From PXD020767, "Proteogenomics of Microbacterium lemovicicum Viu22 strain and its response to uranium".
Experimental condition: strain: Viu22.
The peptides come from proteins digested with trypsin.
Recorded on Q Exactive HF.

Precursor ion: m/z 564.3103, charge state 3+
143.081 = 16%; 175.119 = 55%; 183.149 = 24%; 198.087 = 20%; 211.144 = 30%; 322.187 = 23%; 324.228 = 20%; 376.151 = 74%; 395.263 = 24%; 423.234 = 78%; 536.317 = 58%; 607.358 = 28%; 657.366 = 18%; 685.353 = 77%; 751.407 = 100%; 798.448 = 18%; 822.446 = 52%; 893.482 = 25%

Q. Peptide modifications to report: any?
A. No, none to report.

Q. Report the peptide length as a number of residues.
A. Peptide length = 16 residues.

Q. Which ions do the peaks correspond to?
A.
175.12 y1
322.19 y2
423.23 y3
536.32 y4
607.36 y5
751.41 y7
822.45 y8
893.48 y9
685.35 b6
798.45 b7
657.37 y13-H2O 2+
143.08 int AA
183.15 int PL-CO
211.14 int PL
324.23 int PLI
376.15 int PYD
395.26 int PLIA

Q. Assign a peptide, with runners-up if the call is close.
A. VPYDPLIAAGSAITFR
Reliability: 99%

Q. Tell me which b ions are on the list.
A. b6 and b7.

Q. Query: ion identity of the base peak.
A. m/z: 751.407 | Ion: y7 | Description: the last 7 residues (GSAITFR), charge 1+

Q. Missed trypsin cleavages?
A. No missed sites.